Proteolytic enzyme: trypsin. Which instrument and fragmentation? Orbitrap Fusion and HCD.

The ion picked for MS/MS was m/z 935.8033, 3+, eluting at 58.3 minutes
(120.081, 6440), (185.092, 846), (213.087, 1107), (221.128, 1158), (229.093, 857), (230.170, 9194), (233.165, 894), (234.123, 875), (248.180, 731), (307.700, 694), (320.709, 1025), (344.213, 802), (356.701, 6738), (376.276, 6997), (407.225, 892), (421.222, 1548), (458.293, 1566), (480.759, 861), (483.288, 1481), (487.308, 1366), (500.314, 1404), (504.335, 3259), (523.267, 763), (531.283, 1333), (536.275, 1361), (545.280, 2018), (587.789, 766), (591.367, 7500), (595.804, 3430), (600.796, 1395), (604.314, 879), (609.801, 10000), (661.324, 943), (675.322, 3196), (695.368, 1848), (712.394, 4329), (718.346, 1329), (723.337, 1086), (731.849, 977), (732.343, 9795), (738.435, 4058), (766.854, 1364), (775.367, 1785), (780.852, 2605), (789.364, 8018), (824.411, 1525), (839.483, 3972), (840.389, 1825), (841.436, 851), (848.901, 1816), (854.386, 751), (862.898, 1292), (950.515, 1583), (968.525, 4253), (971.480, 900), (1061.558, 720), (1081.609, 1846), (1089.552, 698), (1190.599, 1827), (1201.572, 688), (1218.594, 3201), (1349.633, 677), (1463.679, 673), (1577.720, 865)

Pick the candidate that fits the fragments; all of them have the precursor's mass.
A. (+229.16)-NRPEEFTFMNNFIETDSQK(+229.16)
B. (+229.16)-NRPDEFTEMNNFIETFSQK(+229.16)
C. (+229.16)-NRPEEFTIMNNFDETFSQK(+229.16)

Candidate B: (+229.16)-NRPDEFTEMNNFIETFSQK(+229.16). b and y ions with a match: 5 for A, 24 for B and 8 for C.

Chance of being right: 99%
Peak annotations:
  120.081 imm(F)
  185.092 int PD-CO
  213.087 int PD
  229.093 int NN
  230.170 intact tag
  344.213 b_1
  356.701 b_4^2
  376.276 y_1
  421.222 b_5^2
  483.288 b_2-NH3
  487.308 y_2-NH3
  500.314 b_2
  504.335 y_2
  536.275 b_7-H2O^2
  545.280 b_7^2
  591.367 y_3
  600.796 b_8-H2O^2
  609.801 b_8^2
  675.322 b_9^2
  695.368 b_4-NH3
  712.394 b_4
  723.337 b_10-H2O^2
  732.343 b_10^2
  738.435 y_4
  780.852 b_11-NH3^2
  789.364 b_11^2
  824.411 b_5-NH3
  839.483 y_5
  841.436 b_5
  854.386 b_12-NH3^2
  862.898 b_12^2
  950.515 y_6-H2O
  968.525 y_6
  971.480 b_6-NH3
  1061.558 a_7
  1081.609 y_7
  1089.552 b_7
  1190.599 a_8
  1201.572 b_8-NH3
  1218.594 b_8
  1349.633 b_9
  1463.679 b_10
  1577.720 b_11